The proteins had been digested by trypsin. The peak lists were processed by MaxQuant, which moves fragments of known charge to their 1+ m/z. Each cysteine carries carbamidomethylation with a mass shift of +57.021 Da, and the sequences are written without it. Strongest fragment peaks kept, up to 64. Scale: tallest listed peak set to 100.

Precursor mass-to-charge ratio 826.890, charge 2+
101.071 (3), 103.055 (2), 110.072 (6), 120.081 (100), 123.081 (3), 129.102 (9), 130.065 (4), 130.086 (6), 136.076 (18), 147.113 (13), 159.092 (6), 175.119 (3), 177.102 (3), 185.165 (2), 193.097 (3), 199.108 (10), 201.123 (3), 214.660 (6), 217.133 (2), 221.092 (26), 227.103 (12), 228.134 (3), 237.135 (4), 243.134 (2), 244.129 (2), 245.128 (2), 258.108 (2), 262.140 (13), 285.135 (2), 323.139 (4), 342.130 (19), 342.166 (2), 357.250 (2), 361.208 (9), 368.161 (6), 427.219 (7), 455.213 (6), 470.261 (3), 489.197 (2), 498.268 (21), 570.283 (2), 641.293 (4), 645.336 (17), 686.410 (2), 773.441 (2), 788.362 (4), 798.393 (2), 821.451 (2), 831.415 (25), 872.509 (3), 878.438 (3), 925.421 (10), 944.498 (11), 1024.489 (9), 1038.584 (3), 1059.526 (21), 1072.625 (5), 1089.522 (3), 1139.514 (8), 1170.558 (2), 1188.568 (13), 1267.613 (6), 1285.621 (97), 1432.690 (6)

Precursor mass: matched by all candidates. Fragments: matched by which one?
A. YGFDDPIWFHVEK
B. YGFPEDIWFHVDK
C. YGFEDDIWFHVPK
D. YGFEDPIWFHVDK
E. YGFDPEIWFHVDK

Choice B (YGFPEDIWFHVDK).

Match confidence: 99%
Peaks accounted for:
120.081 imm. F
1285.621 y10
221.092 b2
831.415 y6
1059.526 y8
498.268 y4
342.130 int PED
136.076 imm. Y
645.336 y5
262.140 y2
147.113 y1
1188.568 y9
227.103 int PE
944.498 y7
199.108 int PE-CO
129.102 y1-H2O
361.208 y3
455.213 int PEDI
1267.613 y10-H2O
110.072 imm. H
159.092 imm. W
368.161 b3
1432.690 y11
130.086 y1-NH3
237.135 int HV
641.293 int PEDIW
788.362 int PEDIWF
193.097 a2
489.197 int FPED
217.133 int FP-CO
1170.558 y9-H2O
245.128 int FP
570.283 int WFHV
244.129 y2-H2O
285.135 int FH